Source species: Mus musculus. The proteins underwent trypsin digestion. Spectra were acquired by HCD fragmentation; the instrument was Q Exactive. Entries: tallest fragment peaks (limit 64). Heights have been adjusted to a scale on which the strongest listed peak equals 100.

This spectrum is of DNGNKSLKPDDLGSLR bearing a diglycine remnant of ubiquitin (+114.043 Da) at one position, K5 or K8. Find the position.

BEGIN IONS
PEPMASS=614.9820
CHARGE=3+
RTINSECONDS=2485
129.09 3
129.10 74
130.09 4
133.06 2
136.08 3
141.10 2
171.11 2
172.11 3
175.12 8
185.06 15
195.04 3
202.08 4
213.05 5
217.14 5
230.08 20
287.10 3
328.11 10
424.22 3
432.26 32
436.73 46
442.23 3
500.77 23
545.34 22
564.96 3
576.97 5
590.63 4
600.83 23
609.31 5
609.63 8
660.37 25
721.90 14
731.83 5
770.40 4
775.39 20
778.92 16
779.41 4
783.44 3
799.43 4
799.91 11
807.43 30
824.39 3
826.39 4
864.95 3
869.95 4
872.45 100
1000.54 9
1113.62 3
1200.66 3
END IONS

The peptide is DNGNK(gg)SLKPDDLGSLR; the site is K5. The fragment evidence, y9^2+ at 500.77, y11^2+ at 600.83 and y9 at 1000.54, agrees with K5 but not with K8.

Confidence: near certain
Assigned peaks: 171.11 int LG, 175.12 y1, 202.08 a2, 213.05 b2-NH3, 230.08 b2, 287.10 b3, 328.11 int PDD, 432.26 y4, 436.73 y8^2+, 500.77 y9^2+, 545.34 y5, 600.83 y11^2+, 609.31 parent-NH3^3+, 660.37 y6, 721.90 y12^2+, 770.40 y13-NH3^2+, 775.39 y7, 778.92 y13^2+, 807.43 y14^2+, 826.39 b15-NH3^2+, 872.45 y8, 1000.54 y9, 1113.62 y10, 1200.66 y11